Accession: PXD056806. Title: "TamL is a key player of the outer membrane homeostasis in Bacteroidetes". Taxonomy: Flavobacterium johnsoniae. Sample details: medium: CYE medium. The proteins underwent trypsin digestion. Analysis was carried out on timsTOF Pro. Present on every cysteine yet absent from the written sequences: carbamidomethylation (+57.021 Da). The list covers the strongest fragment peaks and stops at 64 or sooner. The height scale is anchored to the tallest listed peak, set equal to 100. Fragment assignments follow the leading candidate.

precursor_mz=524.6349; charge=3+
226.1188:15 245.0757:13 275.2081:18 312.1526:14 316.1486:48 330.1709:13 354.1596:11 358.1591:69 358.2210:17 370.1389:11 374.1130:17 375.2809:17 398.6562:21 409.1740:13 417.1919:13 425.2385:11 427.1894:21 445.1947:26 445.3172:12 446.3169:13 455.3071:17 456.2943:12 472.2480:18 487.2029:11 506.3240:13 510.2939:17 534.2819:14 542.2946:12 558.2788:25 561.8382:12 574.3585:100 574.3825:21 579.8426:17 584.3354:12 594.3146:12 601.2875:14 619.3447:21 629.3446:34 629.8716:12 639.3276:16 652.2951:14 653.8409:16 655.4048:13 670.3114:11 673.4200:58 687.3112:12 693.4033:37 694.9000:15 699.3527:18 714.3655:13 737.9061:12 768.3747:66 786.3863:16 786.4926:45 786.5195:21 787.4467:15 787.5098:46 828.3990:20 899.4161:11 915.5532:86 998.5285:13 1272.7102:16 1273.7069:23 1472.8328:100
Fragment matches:
y2+	275.2081
internal SLDE	445.1947
y4+	445.3172
internal DELE	487.2029
y5+	574.3585
b6-H2O+	639.3276
y6-H2O+	655.4048
y6+	673.4200
y12++	693.4033
b7-H2O+	768.3747
b7+	786.3863
y7+	786.5195
y8+	915.5532
b9+	998.5285
y11+	1272.7102
y11+ isotope	1273.7069
y13+	1472.8328
Likeliest peptide: VSLDELELVEAVKK (confidence 0.99)
PTMs: none | Formula: C70H122N16O24 | Precursor mass error: +0.7 ppm | Share of listed intensity explained: 42% | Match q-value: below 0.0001 | Taxon: Flavobacterium johnsoniae